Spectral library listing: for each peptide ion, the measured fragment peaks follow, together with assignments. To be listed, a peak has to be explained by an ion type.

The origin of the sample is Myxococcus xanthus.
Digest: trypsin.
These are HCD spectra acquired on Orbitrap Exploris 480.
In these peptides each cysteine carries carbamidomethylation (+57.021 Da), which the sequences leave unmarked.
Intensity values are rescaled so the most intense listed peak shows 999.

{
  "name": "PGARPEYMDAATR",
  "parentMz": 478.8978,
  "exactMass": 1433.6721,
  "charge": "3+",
  "ms2": {"304.661": [102, "b6++"],"347.203": [131, "y3"],"386.194": [177, "b7++"],"418.244": [335, "y4"],"509.224": [134, "b9++"],"533.266": [494, "y5"],"608.316": [182, "b6"],"640.806": [119, "y11++"],"664.307": [141, "y6"],"669.320": [999, "y12++"],"771.379": [252, "b7"],"1053.472": [86, "y9"]}
}
Conf.: 99%